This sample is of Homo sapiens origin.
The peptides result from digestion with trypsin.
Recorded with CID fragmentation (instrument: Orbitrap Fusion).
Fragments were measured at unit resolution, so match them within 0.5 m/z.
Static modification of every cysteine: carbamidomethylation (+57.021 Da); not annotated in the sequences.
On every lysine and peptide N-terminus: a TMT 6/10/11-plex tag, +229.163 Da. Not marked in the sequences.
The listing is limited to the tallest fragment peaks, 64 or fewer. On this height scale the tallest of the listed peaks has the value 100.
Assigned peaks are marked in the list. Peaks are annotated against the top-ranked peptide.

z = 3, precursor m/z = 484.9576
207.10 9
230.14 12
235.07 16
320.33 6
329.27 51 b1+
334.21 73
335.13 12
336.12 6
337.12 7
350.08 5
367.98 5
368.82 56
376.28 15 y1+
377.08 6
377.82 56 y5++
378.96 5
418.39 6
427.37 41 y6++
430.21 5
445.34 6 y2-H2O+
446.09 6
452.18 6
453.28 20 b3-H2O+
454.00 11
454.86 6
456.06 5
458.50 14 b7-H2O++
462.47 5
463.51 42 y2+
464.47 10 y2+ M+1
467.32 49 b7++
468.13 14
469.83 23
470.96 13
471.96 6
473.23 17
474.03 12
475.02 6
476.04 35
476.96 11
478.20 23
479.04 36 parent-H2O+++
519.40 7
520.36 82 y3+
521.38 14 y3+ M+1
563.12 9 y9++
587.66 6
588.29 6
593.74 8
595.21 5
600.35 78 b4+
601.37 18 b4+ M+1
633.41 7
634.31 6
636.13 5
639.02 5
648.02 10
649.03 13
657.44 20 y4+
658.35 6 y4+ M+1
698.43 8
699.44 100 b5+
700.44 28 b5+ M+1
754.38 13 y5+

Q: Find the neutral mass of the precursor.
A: M = (m/z − 1.00728) × 3 = 1451.851 Da.

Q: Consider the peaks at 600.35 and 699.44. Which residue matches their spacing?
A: It works out to 99.09, which fits valine (V) (residue mass 99.07).

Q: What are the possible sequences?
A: {"VAAEVPHGSK": "confident"}